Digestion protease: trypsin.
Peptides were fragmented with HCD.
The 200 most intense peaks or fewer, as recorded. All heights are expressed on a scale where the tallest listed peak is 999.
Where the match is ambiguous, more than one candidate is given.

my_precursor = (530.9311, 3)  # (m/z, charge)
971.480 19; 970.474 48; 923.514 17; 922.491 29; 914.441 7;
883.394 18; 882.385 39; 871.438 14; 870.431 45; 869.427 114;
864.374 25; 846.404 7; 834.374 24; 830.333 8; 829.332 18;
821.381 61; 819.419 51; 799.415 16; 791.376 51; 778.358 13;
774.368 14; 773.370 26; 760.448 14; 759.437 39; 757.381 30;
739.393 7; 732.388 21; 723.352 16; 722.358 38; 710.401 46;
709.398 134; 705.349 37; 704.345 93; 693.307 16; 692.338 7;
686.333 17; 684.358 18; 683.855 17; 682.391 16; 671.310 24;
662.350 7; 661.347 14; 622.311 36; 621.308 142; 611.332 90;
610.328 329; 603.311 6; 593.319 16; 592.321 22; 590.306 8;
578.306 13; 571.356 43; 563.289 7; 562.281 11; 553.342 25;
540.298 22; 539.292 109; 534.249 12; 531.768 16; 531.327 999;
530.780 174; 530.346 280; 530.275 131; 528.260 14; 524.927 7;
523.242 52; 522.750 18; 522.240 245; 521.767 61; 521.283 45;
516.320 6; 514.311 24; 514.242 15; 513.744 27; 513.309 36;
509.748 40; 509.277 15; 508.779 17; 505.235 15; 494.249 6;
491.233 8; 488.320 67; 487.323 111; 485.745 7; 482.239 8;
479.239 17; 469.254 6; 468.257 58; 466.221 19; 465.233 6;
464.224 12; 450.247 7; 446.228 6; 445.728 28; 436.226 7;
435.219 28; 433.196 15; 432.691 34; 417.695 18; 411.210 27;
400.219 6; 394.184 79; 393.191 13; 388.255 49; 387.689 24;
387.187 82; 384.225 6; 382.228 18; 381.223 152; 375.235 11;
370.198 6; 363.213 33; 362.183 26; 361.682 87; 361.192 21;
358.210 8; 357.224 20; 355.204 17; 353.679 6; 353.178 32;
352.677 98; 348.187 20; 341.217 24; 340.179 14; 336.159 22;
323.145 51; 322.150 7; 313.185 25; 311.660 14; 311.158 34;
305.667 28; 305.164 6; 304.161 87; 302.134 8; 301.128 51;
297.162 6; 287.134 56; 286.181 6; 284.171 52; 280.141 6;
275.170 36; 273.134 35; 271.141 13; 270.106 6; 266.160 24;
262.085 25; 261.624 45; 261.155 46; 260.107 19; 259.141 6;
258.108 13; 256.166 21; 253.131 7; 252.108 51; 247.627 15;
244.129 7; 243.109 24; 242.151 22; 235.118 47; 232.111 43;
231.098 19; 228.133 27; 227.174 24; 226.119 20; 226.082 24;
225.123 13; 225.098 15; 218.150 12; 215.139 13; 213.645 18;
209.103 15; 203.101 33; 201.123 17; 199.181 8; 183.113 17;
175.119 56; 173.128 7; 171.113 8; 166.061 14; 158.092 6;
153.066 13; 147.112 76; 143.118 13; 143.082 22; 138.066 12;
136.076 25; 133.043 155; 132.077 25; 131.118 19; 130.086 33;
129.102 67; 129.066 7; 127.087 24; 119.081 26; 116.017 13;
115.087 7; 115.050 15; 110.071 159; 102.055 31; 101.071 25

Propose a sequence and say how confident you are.
(+43.01)-AHAAQVTC(+57.02)VAASPHK 99%

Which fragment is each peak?
- 610.328: y6
- 522.240: b5
- 110.071: Imm-H
- 133.043: Imm-C(cam)
- 381.223: y3
- 621.308: b6
- 709.398: y7
- 869.427: y8
- 539.292: y5
- 352.677: b7-H2O++
- 704.345: b7-H2O
- 611.332: y6 isotope
- 361.682: b7++
- 394.184: b4
- 147.112: y1
- 129.102: y1-H2O
- 468.257: y4
- 523.242: b5 isotope
- 284.171: y2
- 323.145: b3
- 252.108: b2
- 970.474: y9
- 235.118: internal PH
- 710.401: y7 isotope
- 870.431: y8 isotope
- 261.624: b5++
- 521.283: y5-H2O
- 232.111: internal C(+57.02)V-CO
- 882.385: b8
- 722.358: b7
- 705.349: b7-H2O isotope
- 622.311: b6 isotope
- 432.691: b8-H2O++
- 311.158: b6++
- 363.213: y3-H2O
- 130.086: y1-NH3
- 353.178: b7-H2O++ isotope
- 305.667: y6++
- 435.219: y8++
- 228.133: internal QV
- 362.183: b7++ isotope
- 101.071: Imm-Q
- 262.085: internal TC(+57.02)
- 864.374: b8-H2O
- 266.160: y2-H2O
- 242.151: internal VAA
- 592.321: y6-H2O
- 143.082: internal AA
- 540.298: y5 isotope
- 226.119: y4-NH3++
- 260.107: internal C(+57.02)V
- 971.480: y9 isotope
- 883.394: b8 isotope
- 382.228: y3 isotope
- 183.113: internal VT-H2O
- 201.123: internal VT
- 355.204: y7++
- 593.319: y6-H2O isotope
- 115.050: b1
- 209.103: internal HA
- 433.196: b8-H2O++ isotope
- 871.438: y8 2nd isotope
- 311.660: b6++ isotope
- 271.141: internal AAQ
- 143.118: internal VA-CO
- 171.113: internal VA
- 491.233: b9++
- 115.087: internal AA-CO
- 173.128: internal VT-CO
- 524.927: parent-H2O+++
- 485.745: y9++
- 450.247: y4-H2O
- 322.150: internal SPH
- 494.249: a5
- 400.219: internal AQVT
- 280.141: internal HAA
- 353.679: b7-H2O++ 2nd isotope